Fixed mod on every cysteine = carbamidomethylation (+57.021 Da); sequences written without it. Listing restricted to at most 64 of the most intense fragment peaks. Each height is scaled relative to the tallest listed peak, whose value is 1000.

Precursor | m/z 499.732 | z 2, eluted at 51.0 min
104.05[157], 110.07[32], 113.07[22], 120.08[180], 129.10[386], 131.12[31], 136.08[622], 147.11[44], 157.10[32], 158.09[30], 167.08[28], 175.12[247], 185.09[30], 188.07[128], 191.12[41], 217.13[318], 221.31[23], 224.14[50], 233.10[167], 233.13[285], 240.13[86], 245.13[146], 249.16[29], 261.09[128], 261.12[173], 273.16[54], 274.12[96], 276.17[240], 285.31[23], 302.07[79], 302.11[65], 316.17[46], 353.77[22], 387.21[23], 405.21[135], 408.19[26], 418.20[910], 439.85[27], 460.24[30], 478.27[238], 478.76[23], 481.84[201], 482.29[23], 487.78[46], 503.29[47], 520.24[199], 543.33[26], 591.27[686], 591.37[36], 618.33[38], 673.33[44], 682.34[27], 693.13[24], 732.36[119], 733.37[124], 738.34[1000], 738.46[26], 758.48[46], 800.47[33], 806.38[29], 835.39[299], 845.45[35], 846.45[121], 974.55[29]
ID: YPFADETR
How sure: near certain
PTMs: none
Molecular formula: C45H63N11O15
Monoisotopic mass: 997.4505 Da
Explained intensity: 64%
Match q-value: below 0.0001
Protein's organism: Liquorilactobacillus hordei
Measured neutral mass: 997.449 Da
Labelled peaks: 738.34 y(6); 418.20 y(7) 2+; 591.27 y(5); 136.08 Imm-Y; 217.13 int PF-CO; 835.39 y(7); 233.13 a(2); 175.12 y(1); 276.17 y(2); 520.24 y(4); 120.08 Imm-F; 261.12 b(2); 245.13 int PF; 405.21 y(3); 316.17 int PFA; 158.09 y(1)-NH3; 408.19 b(3)

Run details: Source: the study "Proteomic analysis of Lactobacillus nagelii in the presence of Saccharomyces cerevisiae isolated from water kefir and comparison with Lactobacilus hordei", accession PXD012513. Conditions of this sample: organism: Liquorilactobacillus hordei; strain: TMW 1.1822; material: whole culture cells; treatment: none (single culture); time: 10 hour; medium: water kefir medium. The digestion used trypsin. Precursors were fragmented using HCD; instrument: Q Exactive HF.